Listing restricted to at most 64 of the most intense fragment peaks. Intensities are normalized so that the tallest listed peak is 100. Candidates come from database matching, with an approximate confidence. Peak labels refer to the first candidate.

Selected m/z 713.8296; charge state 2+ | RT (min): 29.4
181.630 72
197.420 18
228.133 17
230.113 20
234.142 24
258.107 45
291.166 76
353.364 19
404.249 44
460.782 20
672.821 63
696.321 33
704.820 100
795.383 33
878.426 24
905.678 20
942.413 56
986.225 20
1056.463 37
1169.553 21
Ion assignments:
228.133  internal-LN
230.113  a2
234.142  y2
258.107  b2
291.166  y3
404.249  y4
704.820  p-H2O++
795.383  y7
878.426  y8-CH4SO
942.413  y8
1056.463  y9
1169.553  y10
Best match: QELNM(+15.99)DEFIGSK (0.99)
Elemental formula: C60H95N15O23S; Calculated monoisotopic mass: 1425.6446 Da; Source protein: Cerevisin (PRB1, P09232); Position in protein: 606-617; Observed mass: 1425.645 Da

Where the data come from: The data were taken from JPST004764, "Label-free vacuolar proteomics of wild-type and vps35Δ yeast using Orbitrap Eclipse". In terms of species, the sample is from Saccharomyces cerevisiae. The study asks which proteins, especially retromer cargoes, accumulate in the vacuole when the retromer subunit Vps35 is missing. Vacuoles were isolated from wild-type and vps35 deletion budding yeast grown to stationary phase and compared by label-free proteomics. Enzyme used for proteolysis: trypsin. Acquisition details: instrument Orbitrap Eclipse, fragmentation HCD.